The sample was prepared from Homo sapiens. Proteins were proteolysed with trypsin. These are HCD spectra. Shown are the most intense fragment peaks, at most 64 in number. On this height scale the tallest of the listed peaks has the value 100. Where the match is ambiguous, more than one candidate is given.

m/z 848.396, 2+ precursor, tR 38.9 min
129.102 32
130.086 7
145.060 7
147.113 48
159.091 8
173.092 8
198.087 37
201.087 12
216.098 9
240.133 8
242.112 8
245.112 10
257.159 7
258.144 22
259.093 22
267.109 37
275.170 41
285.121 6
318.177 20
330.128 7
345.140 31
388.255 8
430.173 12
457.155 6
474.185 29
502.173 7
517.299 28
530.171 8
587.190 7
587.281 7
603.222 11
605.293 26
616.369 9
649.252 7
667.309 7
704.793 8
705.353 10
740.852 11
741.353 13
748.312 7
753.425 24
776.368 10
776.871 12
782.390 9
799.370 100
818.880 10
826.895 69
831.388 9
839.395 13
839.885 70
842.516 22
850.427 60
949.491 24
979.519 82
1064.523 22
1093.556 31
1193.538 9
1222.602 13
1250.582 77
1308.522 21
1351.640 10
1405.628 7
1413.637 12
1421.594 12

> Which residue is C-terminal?
K, lysine.

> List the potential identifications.
(carb)-TAEEENPEHVEIQK (0.99)

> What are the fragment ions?
y1: 147.113
y2: 275.170
y3: 388.255
y4: 517.299
y5: 616.369
y6: 753.425
y8: 979.519
y9: 1093.556
y10: 1222.602
y11: 1351.640
y12 2+: 740.852
y13 2+: 776.368
b1: 145.060
b2: 216.098
b3: 345.140
b4: 474.185
b5: 603.222
b11: 1308.522
b12: 1421.594
y1-H2O: 129.102
y1-NH3: 130.086
y2-H2O: 257.159
y2-NH3: 258.144
b2-H2O: 198.087
precursor-H2O 2+: 839.395
precursor-NH3 2+: 839.885
internal AE-CO: 173.092
internal AE: 201.087
internal EE: 259.093
internal EH: 267.109
internal AEE: 330.128
internal PEHVEI: 705.353
y12 2+ isotope: 741.353
y13 2+ isotope: 776.871